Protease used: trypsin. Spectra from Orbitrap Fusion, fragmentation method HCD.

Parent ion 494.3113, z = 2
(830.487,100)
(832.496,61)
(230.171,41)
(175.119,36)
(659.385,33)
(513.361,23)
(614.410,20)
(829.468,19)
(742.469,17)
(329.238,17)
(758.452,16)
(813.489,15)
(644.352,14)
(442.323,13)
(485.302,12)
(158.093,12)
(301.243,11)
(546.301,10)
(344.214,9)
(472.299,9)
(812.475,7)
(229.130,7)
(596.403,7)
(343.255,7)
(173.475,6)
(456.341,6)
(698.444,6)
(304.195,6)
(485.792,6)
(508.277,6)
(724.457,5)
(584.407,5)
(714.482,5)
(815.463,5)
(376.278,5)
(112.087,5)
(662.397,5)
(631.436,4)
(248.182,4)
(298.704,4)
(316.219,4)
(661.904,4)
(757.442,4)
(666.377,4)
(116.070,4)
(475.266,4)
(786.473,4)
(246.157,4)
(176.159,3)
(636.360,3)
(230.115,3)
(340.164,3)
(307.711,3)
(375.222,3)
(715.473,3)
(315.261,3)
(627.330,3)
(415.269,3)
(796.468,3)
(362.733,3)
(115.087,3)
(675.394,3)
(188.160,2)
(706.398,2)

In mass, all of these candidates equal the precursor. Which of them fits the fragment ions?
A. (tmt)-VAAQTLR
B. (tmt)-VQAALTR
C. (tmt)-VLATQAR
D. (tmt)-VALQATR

Chosen: C ((tmt)-VLATQAR).

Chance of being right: 99%
Annotation:
175.119  y1
246.157  y2
475.266  y4
546.301  y5
659.385  y6
329.238  b1
442.323  b2
513.361  b3
614.410  b4
742.469  b5
158.093  y1-NH3
229.130  y2-NH3
596.403  b4-H2O
724.457  b5-H2O
301.243  a1
485.302  parent-H2O++
112.087  Imm-R-NH3
230.171  tag ion